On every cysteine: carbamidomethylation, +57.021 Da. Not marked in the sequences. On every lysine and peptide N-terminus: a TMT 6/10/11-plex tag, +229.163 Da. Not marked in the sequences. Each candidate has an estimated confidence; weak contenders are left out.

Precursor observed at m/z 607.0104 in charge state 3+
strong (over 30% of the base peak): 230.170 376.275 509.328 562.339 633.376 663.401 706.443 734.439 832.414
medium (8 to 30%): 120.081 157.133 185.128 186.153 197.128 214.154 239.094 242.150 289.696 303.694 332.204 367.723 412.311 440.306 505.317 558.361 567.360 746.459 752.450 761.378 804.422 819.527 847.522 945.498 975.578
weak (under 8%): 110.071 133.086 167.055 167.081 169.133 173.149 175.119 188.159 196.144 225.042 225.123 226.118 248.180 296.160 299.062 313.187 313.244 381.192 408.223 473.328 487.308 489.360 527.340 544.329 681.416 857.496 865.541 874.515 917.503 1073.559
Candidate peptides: {"PLS(ph)PGALQLAGEK": "confident, 99%"}
Bonds covered: 9 of 12; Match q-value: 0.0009; Organism: Homo sapiens; Observed mass: 1818.009 Da; Order taken from the database: P1-L2, S3-G5
Peak identities: 157.133 [internal-AL-CO]; 185.128 [internal-AL]; 214.154 [internal-LQ-CO]; 226.118 [internal-PGA]; 230.170 [whole tag]; 242.150 [internal-LQ]; 313.187 [internal-ALQ]; 376.275 [y1]; 412.311 [a2]; 440.306 [b2]; 487.308 [y2-H2O]; 505.317 [y2]; 509.328 [b3-H3PO4]; 544.329 [y3-H2O]; 562.339 [y3]; 633.376 [y4]; 663.401 [b5-H3PO4]; 734.439 [b6-H3PO4]; 746.459 [y5]; 761.378 [b5]; 804.422 [a6]; 832.414 [b6]; 847.522 [b7-H3PO4]; 857.496 [y6-NH3]; 874.515 [y6]; 917.503 [a7]; 945.498 [b7]; 975.578 [b8-H3PO4]; 1073.559 [b8]

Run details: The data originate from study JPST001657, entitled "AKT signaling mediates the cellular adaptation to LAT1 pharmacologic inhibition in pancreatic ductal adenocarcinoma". The sample is from Homo sapiens. The protein sample was treated with trypsin for digestion. Measured on Q Exactive.